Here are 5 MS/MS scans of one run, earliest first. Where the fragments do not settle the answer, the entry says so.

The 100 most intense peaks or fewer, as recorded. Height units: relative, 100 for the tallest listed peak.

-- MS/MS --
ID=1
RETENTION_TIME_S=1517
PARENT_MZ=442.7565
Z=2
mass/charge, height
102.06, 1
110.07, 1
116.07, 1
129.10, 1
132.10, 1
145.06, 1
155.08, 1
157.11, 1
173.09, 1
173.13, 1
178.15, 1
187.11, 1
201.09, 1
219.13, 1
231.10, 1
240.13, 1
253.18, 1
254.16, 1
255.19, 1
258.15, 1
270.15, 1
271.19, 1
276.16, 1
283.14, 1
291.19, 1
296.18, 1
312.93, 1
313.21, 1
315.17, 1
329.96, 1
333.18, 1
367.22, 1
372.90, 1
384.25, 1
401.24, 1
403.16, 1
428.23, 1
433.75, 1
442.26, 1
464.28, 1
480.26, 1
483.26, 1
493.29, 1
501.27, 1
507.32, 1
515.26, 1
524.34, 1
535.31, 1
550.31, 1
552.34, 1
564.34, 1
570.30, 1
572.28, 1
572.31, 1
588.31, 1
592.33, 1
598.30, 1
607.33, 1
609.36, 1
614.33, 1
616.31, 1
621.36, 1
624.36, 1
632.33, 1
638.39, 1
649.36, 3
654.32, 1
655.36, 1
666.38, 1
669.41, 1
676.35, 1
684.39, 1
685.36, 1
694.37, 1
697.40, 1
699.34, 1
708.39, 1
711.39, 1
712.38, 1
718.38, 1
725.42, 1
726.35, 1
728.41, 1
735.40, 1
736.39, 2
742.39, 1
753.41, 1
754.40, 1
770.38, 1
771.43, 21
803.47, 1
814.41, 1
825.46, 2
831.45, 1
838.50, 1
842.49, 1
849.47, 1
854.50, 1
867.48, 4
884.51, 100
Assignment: RRAPAGGSL (low, 60%)
Annotated peaks: precursor at 884.51 | b7-17 at 649.36 | b8-17 at 736.39 | b6-17 at 592.33 | b8 at 753.41 | b5-17 at 535.31 | a8 at 725.42 | y2 at 219.13 | y6 at 501.27 | y1 at 132.10 | precursor-18^2 at 433.75 | b7 at 666.38 | b3-17 at 367.22 | y7 at 572.31 | b6 at 609.36 | b8-18 at 735.40 | y8 at 728.41 | b3 at 384.25 | a5 at 524.34 | b5 at 552.34 | b2 at 313.21 | a7 at 638.39 | y4-18 at 315.17 | b4-17 at 464.28 | y3-18 at 258.15 | y4 at 333.18 | b2-17 at 296.18 | y3 at 276.16 | y6-18 at 483.26 | y8-17 at 711.39
Another precursor seems to contribute: AEARSTPGP [z=2] - y1 at 116.07 | y2 at 173.09 | b2 at 201.09 | y3 at 270.15 | b4 at 428.23 | b5 at 515.26 | y6 at 614.33 | b6 at 616.31 | y7 at 685.36 | b8 at 770.38 | y8 at 814.41

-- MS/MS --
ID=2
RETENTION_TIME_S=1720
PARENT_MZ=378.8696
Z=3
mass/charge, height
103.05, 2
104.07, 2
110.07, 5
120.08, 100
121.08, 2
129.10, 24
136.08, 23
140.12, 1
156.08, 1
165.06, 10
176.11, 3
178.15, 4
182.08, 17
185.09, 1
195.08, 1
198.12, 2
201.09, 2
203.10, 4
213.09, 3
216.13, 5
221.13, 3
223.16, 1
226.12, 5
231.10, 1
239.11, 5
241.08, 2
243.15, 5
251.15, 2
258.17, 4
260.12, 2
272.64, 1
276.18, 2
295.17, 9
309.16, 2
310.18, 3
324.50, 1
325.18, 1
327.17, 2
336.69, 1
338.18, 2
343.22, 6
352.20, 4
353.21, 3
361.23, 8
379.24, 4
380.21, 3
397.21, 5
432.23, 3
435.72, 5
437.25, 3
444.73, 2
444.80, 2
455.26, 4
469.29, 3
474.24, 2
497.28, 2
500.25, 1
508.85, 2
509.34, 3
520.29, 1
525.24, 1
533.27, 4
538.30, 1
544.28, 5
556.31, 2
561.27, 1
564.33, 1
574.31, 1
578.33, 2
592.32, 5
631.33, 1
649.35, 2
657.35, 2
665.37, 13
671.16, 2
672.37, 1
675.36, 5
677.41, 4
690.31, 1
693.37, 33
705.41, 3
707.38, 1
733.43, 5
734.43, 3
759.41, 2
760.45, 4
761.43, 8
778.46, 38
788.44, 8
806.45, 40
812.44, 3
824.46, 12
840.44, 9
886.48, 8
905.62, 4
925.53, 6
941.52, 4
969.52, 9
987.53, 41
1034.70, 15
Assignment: PQTKHLTFY (high, 99%)
Annotated peaks: F immonium at 120.08 | b7 at 806.45 | a7 at 778.46 | Y immonium at 136.08 | y1 at 182.08 | b7-18 at 788.44 | b5 at 592.32 | H immonium at 110.07 | b2 at 226.12 | b4 at 455.26 | int HLT at 352.20 | int KHL at 379.24 | a6 at 677.41 | b6 at 705.41 | b4-18 at 437.25 | b6^2 at 353.21 | F immonium isotope at 121.08 | b3 at 327.17 | b3-18 at 309.16 | a2 at 198.12 | a5 at 564.33 | b5-18 at 574.31

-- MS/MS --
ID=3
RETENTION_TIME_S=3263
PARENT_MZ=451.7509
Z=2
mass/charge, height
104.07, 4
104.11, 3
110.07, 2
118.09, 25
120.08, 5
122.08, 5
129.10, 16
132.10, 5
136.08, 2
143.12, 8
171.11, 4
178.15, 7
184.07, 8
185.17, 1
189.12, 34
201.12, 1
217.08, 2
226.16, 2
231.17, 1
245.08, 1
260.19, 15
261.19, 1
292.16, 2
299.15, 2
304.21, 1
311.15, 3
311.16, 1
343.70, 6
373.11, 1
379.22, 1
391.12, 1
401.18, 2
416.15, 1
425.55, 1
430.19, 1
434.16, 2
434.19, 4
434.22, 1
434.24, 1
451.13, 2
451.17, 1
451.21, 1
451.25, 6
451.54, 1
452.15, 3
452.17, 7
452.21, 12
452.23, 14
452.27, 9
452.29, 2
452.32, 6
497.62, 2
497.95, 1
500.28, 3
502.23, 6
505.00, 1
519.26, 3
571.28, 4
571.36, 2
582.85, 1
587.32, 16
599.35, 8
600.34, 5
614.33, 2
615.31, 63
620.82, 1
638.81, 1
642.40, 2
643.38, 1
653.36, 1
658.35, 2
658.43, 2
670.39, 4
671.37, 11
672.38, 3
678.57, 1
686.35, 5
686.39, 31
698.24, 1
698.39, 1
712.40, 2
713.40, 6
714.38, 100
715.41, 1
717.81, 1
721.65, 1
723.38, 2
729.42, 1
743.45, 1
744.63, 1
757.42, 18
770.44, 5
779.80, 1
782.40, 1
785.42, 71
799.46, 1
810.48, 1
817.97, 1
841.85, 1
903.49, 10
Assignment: DERTLVAV (high, 99%)
Annotated peaks: b6 at 714.38 | b7 at 785.42 | b5 at 615.31 | y2 at 189.12 | a6 at 686.39 | y1 at 118.09 | a7 at 757.42 | a5 at 587.32 | b4 at 502.23 | y7-17 at 770.44 | y2-18 at 171.11 | int ERTL at 500.28 | b3 at 401.18 | a2 at 217.08 | y6 at 658.43 | b5-18^2 at 299.15 | b2 at 245.08

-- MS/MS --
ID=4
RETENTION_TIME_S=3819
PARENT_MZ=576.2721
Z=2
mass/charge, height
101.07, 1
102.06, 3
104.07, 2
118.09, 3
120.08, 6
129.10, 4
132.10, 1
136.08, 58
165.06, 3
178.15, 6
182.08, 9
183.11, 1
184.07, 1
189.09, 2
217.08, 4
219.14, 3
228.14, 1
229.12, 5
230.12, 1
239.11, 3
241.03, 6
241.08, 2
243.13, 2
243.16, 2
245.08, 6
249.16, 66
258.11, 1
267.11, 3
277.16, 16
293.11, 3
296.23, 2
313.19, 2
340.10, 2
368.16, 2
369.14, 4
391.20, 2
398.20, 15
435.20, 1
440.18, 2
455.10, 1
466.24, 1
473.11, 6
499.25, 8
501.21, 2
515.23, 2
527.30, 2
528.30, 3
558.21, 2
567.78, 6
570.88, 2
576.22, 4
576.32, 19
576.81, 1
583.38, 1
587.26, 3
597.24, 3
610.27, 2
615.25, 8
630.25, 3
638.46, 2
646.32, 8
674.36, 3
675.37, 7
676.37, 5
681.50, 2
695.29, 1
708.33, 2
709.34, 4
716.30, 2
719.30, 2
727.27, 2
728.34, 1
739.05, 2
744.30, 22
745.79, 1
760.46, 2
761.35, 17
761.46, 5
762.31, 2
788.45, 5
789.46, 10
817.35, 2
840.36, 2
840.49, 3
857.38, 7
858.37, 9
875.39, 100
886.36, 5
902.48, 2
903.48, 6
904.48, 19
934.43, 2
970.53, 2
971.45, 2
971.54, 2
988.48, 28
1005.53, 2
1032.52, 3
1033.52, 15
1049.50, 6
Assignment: YLNDFTHEI (high, 99%)
Annotated peaks: y7 at 875.39 | a2 at 249.16 | Y immonium at 136.08 | y8 at 988.48 | y6 at 761.35 | b2 at 277.16 | y3 at 398.20 | y7-17 at 858.37 | y5 at 646.32 | y4 at 499.25 | y7-18 at 857.38 | F immonium at 120.08 | int HE at 267.11 | int TH at 239.11 | E immonium at 102.06 | y2-18 at 243.13 | int THE at 368.16 | int DFTH at 501.21 | b3 at 391.20 | y8-17 at 971.45 | int FTHE at 515.23 | int LN at 228.14 | y1 at 132.10

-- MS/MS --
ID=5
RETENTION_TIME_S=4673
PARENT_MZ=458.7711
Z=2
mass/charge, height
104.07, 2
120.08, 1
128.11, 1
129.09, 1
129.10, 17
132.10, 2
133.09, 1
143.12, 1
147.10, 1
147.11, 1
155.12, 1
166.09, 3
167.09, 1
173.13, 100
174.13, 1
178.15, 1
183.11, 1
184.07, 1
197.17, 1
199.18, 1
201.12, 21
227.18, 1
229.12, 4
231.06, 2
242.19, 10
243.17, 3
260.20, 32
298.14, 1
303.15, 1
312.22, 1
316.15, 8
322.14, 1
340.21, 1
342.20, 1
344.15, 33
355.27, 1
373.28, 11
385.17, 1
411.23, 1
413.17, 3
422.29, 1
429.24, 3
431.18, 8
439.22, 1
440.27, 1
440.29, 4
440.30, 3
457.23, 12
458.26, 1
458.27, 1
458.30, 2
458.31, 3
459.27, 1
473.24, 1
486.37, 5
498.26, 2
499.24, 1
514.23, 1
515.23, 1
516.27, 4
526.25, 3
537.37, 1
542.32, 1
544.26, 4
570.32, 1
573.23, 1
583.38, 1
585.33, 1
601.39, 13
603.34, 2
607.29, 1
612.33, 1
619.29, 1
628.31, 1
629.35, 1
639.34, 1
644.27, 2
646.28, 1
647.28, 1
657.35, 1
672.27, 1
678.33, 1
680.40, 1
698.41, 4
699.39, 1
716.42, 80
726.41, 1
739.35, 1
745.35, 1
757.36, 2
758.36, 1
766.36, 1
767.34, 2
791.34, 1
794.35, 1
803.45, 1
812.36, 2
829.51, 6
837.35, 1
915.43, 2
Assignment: SLDDIIKL (high, 99%)
Annotated peaks: a2 at 173.13 | y6 at 716.42 | int LDD at 344.15 | y2 at 260.20 | b2 at 201.12 | y5 at 601.39 | int LDDI at 457.23 | y3 at 373.28 | y2-18 at 242.19 | b3 at 316.15 | b4 at 431.18 | y7 at 829.51 | y4 at 486.37 | b5 at 544.26 | y6-18 at 698.41 | a5 at 516.27 | int LD at 229.12 | y2-17 at 243.17 | b5-18 at 526.25 | b4-18 at 413.17 | y1 at 132.10 | int DD at 231.06 | int DII at 342.20 | y6-17 at 699.39 | b6 at 657.35 | a6 at 629.35 | b3-18 at 298.14 | y3-18 at 355.27 | b6-18 at 639.34 | b2-18 at 183.11 | int II at 227.18 | int II-28 at 199.18 | y5-18 at 583.38

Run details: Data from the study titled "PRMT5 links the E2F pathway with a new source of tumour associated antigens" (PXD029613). Taxonomy: Homo sapiens. The sample: strain: HCT116; material: colon cancer cells. Enzyme: none (no digestion step). The peptides were measured on Orbitrap Fusion Lumos.